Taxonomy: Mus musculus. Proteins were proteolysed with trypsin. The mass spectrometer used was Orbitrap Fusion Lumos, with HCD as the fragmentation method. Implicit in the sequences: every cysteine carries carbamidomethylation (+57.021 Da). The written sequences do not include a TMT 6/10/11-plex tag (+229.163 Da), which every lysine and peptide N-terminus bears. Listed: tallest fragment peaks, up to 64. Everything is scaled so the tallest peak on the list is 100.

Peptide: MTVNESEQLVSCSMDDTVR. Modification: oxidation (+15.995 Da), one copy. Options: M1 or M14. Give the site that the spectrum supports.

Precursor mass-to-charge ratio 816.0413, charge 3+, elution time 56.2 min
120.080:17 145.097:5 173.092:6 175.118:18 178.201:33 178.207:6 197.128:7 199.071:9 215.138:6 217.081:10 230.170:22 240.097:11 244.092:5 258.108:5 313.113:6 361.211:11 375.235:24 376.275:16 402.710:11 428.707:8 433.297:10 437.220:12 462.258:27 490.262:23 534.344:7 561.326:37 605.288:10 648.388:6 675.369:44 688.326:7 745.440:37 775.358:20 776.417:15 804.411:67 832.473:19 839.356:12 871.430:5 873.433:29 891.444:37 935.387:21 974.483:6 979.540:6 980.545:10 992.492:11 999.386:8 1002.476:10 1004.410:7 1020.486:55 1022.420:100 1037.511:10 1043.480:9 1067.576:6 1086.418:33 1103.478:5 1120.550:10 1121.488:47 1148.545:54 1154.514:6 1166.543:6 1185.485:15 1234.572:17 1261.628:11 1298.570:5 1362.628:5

The modified residue is M14: MTVNESEQLVSCSM[Oxidation]DDTVR. There is a fit between b5 at 804.411, b7 at 1020.486 and b8 at 1148.545 and M14, and none between b5 at 804.411, b7 at 1020.486 and b8 at 1148.545 and M1.

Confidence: almost certain, 99%
Matched peaks: 175.12 [y1], 199.07 [ES-18 internal], 217.08 [ES internal], 230.17 [cleaved tag], 240.10 [EQ-18 internal], 244.09 [NE internal], 258.11 [EQ internal], 361.21 [b1], 375.24 [y3], 462.26 [b2], 490.26 [y4], 561.33 [b3], 605.29 [y5], 675.37 [b4], 688.33 [y6-64], 775.36 [y7-64], 776.42 [a5], 804.41 [b5], 839.36 [y7], 873.43 [b6-18], 891.44 [b6], 935.39 [y8-64], 992.49 [a7], 999.39 [y8], 1002.48 [b7-18], 1020.49 [b7], 1022.42 [y9-64], 1086.42 [y9], 1120.55 [a8], 1121.49 [y10-64], 1148.55 [b8], 1185.49 [y10], 1234.57 [y11-64], 1261.63 [b9], 1298.57 [y11], 1362.63 [y12-64]